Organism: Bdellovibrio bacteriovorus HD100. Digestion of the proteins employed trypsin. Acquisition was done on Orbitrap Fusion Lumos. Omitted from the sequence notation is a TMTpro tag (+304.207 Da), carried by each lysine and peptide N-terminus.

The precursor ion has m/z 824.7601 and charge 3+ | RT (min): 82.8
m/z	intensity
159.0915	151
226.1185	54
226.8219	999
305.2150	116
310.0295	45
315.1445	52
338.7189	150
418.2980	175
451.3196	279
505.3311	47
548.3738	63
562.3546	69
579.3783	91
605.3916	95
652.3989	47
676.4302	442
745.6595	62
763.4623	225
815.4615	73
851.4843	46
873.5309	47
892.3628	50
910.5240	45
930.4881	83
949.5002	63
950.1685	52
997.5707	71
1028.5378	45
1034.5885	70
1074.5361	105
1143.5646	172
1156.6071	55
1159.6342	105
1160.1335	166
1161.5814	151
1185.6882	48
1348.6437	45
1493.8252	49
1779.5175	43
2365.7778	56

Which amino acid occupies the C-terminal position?
The residue is lysine (K).

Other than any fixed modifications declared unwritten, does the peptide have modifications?
No, nothing to report.

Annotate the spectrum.
y1+ +K 451.32
y2+ +Q 579.38
y3+ +P 676.43
y3++ 338.72
y4+ +S 763.46
y5+ +F 910.52
y6+ +S 997.57
b1+ +I 418.30
b2+ +S 505.33
b3+ +F 652.40
b4+ +Y 815.46
b5+ +D 930.49
b7+ +GS 1074.54
b8+ +S 1161.58
y2-NH3+ 562.35
b8-H2O+ 1143.56
int PQ 226.12
int WQ 315.14
imm(W) 159.09
whole tag 305.22

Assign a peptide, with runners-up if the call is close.
- ISFYDGSSWQSFSPQK (prob. 99%)

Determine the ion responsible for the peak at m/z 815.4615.
The ion observed at m/z 815.4615 is b4+. It represents the first 4 residues (ISFY), charge 1+.

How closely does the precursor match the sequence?
The theoretical value, m/z 824.7612, yields a relative error of -1.4 ppm.